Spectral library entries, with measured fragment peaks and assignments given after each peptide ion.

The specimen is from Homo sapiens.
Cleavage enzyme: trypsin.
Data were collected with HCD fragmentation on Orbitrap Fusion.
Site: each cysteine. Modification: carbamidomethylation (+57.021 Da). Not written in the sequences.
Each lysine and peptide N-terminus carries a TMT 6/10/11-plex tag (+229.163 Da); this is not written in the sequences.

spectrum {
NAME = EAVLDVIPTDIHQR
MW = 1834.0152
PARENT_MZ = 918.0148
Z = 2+
- 102.001; 8%
- 102.005; 4%
- 102.057; 7%
- 102.061; 4%
- 110.071; 7% [Imm-H]
- 149.535; 5%
- 149.541; 5%
- 149.548; 17%
- 149.555; 5%
- 149.562; 6%
- 149.568; 4%
- 173.458; 11%
- 175.119; 16% [y1]
- 176.159; 4%
- 230.170; 29% [whole tag]
- 248.180; 4%
- 286.151; 4% [y2-NH3]
- 303.178; 6% [y2]
- 314.134; 4% [PTD internal]
- 331.218; 14% [a1]
- 359.213; 37% [b1]
- 376.277; 5%
- 402.255; 9% [a2]
- 423.210; 9% [y3-NH3]
- 430.250; 48% [b2]
- 440.237; 9% [y3]
- 501.325; 14% [a3]
- 529.319; 52% [b3]
- 536.295; 7% [y4-NH3]
- 553.321; 79% [y4]
- 590.409; 4%
- 642.403; 25% [b4]
- 651.325; 4% [y5-NH3]
- 668.348; 4% [y5]
- 756.427; 5%
- 757.430; 100% [b5]
- 806.415; 4%
- 828.505; 4% [a6]
- 831.462; 4%
- 849.422; 12% [y7-NH3]
- 856.499; 56% [b6]
- 866.448; 67% [y7]
- 887.579; 4%
- 888.002; 4%
- 896.006; 6%
- 896.165; 11%
- 909.011; 12% [precursor-H2O²⁺]
- 909.506; 27% [precursor-NH3²⁺]
- 969.582; 61% [b7]
- 979.533; 26% [y8]
- 1078.601; 61% [y9]
- 1148.134; 11%
- 1176.615; 5%
- 1193.628; 35% [y10]
- 1282.710; 22% [b10]
- 1306.713; 41% [y11]
- 1395.802; 8% [b11]
- 1405.781; 21% [y12]
- 1476.818; 24% [y13]
- 1605.856; 7%
- 1659.883; 6%
- 1676.896; 24%
- 1677.897; 52%
- 1680.910; 14%
}
How sure: 99%